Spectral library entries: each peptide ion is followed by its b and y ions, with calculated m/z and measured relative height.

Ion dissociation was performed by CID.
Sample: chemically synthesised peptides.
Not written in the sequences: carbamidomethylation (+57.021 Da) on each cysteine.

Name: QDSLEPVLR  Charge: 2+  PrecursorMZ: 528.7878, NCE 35
MZ 175.12 | height 3 | annotation y1
MZ 244.09 | height 8 | annotation b2
MZ 288.20 | height 5 | annotation y2
MZ 307.19 | height 1 | annotation y5(2+)
MZ 331.12 | height 1 | annotation b3
MZ 363.73 | height 1 | annotation y6(2+)
MZ 387.27 | height 1 | annotation y3
MZ 407.25 | height 2 | annotation y7(2+)
MZ 444.21 | height 3 | annotation b4
MZ 464.76 | height 1 | annotation y8(2+)
MZ 484.32 | height 100 | annotation y4
MZ 573.25 | height 6 | annotation b5
MZ 613.37 | height 23 | annotation y5
MZ 726.45 | height 6 | annotation y6
MZ 769.37 | height 1 | annotation b7
MZ 813.48 | height 13 | annotation y7
MZ 882.46 | height 1 | annotation b8
MZ 928.51 | height 1 | annotation y8

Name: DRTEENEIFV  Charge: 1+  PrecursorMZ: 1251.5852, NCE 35
MZ 373.18 | height 1 | annotation b3
MZ 378.24 | height 1 | annotation y3
MZ 502.23 | height 4 | annotation b4
MZ 507.28 | height 1 | annotation y4
MZ 621.32 | height 1 | annotation y5
MZ 631.27 | height 7 | annotation b5
MZ 745.31 | height 4 | annotation b6
MZ 750.37 | height 1 | annotation y6
MZ 874.35 | height 16 | annotation b7
MZ 879.41 | height 1 | annotation y7
MZ 980.46 | height 1 | annotation y8
MZ 987.44 | height 5 | annotation b8
MZ 1134.51 | height 9 | annotation b9
MZ 1136.56 | height 100 | annotation y9

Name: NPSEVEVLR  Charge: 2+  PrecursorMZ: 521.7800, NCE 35
MZ 175.12 | height 9 | annotation y1
MZ 212.10 | height 14 | annotation b2
MZ 288.20 | height 20 | annotation y2
MZ 299.14 | height 4 | annotation b3
MZ 308.19 | height 2 | annotation y5(2+)
MZ 372.72 | height 1 | annotation y6(2+)
MZ 387.27 | height 17 | annotation y3
MZ 416.23 | height 9 | annotation y7(2+)
MZ 428.18 | height 12 | annotation b4
MZ 464.76 | height 100 | annotation y8(2+)
MZ 516.31 | height 26 | annotation y4
MZ 527.25 | height 1 | annotation b5
MZ 615.38 | height 52 | annotation y5
MZ 656.29 | height 5 | annotation b6
MZ 744.43 | height 33 | annotation y6
MZ 755.36 | height 4 | annotation b7
MZ 831.46 | height 26 | annotation y7
MZ 868.44 | height 5 | annotation b8
MZ 928.51 | height 1 | annotation y8

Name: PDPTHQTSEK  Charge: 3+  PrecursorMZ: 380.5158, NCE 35
MZ 147.11 | height 3 | annotation y1
MZ 213.09 | height 23 | annotation b2
MZ 274.63 | height 8 | annotation b5(2+)
MZ 276.16 | height 1 | annotation y2
MZ 296.65 | height 6 | annotation y5(2+)
MZ 310.14 | height 2 | annotation b3
MZ 338.66 | height 5 | annotation b6(2+)
MZ 363.19 | height 26 | annotation y3
MZ 365.18 | height 6 | annotation y6(2+)
MZ 389.18 | height 1 | annotation b7(2+)
MZ 411.19 | height 2 | annotation b4
MZ 415.70 | height 5 | annotation y7(2+)
MZ 432.70 | height 3 | annotation b8(2+)
MZ 464.23 | height 100 | annotation y8(2+)
MZ 464.24 | height 100 | annotation y4
MZ 497.22 | height 8 | annotation b9(2+)
MZ 521.74 | height 18 | annotation y9(2+)
MZ 548.25 | height 4 | annotation b5
MZ 592.29 | height 6 | annotation y5
MZ 729.35 | height 1 | annotation y6
MZ 830.40 | height 1 | annotation y7

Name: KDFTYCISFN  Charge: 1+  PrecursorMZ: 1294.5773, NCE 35
MZ 367.16 | height 1 | annotation y3
MZ 391.20 | height 1 | annotation b3
MZ 480.25 | height 2 | annotation y4
MZ 492.25 | height 2 | annotation b4
MZ 640.28 | height 5 | annotation y5
MZ 655.31 | height 13 | annotation b5
MZ 803.34 | height 3 | annotation y6
MZ 815.34 | height 16 | annotation b6
MZ 904.39 | height 1 | annotation y7
MZ 928.42 | height 72 | annotation b7
MZ 1015.46 | height 35 | annotation b8
MZ 1051.46 | height 3 | annotation y8
MZ 1162.52 | height 100 | annotation b9
MZ 1166.48 | height 3 | annotation y9

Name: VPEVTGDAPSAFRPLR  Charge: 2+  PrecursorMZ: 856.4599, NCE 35
MZ 288.20 | height 1 | annotation y2
MZ 326.17 | height 12 | annotation b3
MZ 385.26 | height 8 | annotation y3
MZ 425.24 | height 6 | annotation b4
MZ 472.28 | height 3 | annotation y8(2+)
MZ 507.80 | height 64 | annotation y9(2+)
MZ 526.29 | height 3 | annotation b5
MZ 541.36 | height 1 | annotation y4
MZ 565.31 | height 2 | annotation y10(2+)
MZ 583.31 | height 2 | annotation b6
MZ 593.82 | height 2 | annotation y11(2+)
MZ 644.34 | height 3 | annotation y12(2+)
MZ 664.34 | height 1 | annotation b13(2+)
MZ 688.43 | height 2 | annotation y5
MZ 693.88 | height 30 | annotation y13(2+)
MZ 698.34 | height 61 | annotation b7
MZ 758.40 | height 18 | annotation y14(2+)
MZ 759.46 | height 4 | annotation y6
MZ 769.37 | height 8 | annotation b8
MZ 769.40 | height 8 | annotation b15(2+)
MZ 806.93 | height 15 | annotation y15(2+)
MZ 866.43 | height 1 | annotation b9
MZ 943.55 | height 10 | annotation y8
MZ 953.46 | height 1 | annotation b10
MZ 1014.58 | height 100 | annotation y9
MZ 1024.49 | height 1 | annotation b11
MZ 1129.61 | height 2 | annotation y10
MZ 1171.56 | height 1 | annotation b12
MZ 1186.63 | height 3 | annotation y11
MZ 1287.68 | height 3 | annotation y12
MZ 1327.66 | height 9 | annotation b13
MZ 1386.75 | height 1 | annotation y13
MZ 1424.72 | height 1 | annotation b14
MZ 1515.79 | height 1 | annotation y14
MZ 1537.80 | height 9 | annotation b15

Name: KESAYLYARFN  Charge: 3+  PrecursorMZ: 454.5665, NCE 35
MZ 133.06 | height 4 | annotation y1
MZ 173.09 | height 1 | annotation b3(2+)
MZ 208.61 | height 1 | annotation b4(2+)
MZ 254.14 | height 7 | annotation y4(2+)
MZ 258.14 | height 4 | annotation b2
MZ 280.13 | height 10 | annotation y2
MZ 290.14 | height 3 | annotation b5(2+)
MZ 335.67 | height 100 | annotation y5(2+)
MZ 345.18 | height 10 | annotation b3
MZ 346.68 | height 47 | annotation b6(2+)
MZ 392.21 | height 29 | annotation y6(2+)
MZ 416.21 | height 52 | annotation b4
MZ 428.22 | height 64 | annotation b7(2+)
MZ 436.23 | height 64 | annotation y3
MZ 463.73 | height 9 | annotation b8(2+)
MZ 507.27 | height 74 | annotation y4
MZ 509.26 | height 7 | annotation y8(2+)
MZ 541.79 | height 25 | annotation b9(2+)
MZ 552.78 | height 7 | annotation y9(2+)
MZ 579.28 | height 65 | annotation b5
MZ 615.32 | height 51 | annotation b10(2+)
MZ 617.30 | height 9 | annotation y10(2+)
MZ 670.33 | height 70 | annotation y5
MZ 692.36 | height 66 | annotation b6
MZ 783.41 | height 2 | annotation y6
MZ 855.42 | height 4 | annotation b7
MZ 1082.56 | height 1 | annotation b9

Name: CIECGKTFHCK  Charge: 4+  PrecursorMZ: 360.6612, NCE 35
MZ 147.11 | height 3 | annotation y1
MZ 154.08 | height 1 | annotation y2(2+)
MZ 222.60 | height 13 | annotation y3(2+)
MZ 231.44 | height 3 | annotation y5(3+)
MZ 274.12 | height 15 | annotation b2
MZ 274.14 | height 15 | annotation y6(3+)
MZ 293.15 | height 10 | annotation y7(3+)
MZ 296.14 | height 6 | annotation y4(2+)
MZ 307.14 | height 31 | annotation y2
MZ 346.49 | height 81 | annotation y8(3+)
MZ 346.66 | height 81 | annotation y5(2+)
MZ 374.66 | height 2 | annotation b6(2+)
MZ 378.50 | height 16 | annotation b9(3+)
MZ 389.51 | height 83 | annotation y9(3+)
MZ 403.16 | height 11 | annotation b3
MZ 425.18 | height 12 | annotation b7(2+)
MZ 427.20 | height 100 | annotation y10(3+)
MZ 431.84 | height 40 | annotation b10(3+)
MZ 439.22 | height 42 | annotation y7(2+)
MZ 444.20 | height 26 | annotation y3
MZ 498.72 | height 2 | annotation b8(2+)
MZ 519.24 | height 58 | annotation y8(2+)
MZ 563.20 | height 1 | annotation b4
MZ 567.25 | height 4 | annotation b9(2+)
MZ 583.76 | height 26 | annotation y9(2+)
MZ 591.27 | height 4 | annotation y4
MZ 620.22 | height 1 | annotation b5
MZ 640.30 | height 1 | annotation y10(2+)
MZ 692.32 | height 3 | annotation y5
MZ 748.31 | height 1 | annotation b6
MZ 820.41 | height 1 | annotation y6
MZ 849.36 | height 1 | annotation b7
MZ 877.43 | height 1 | annotation y7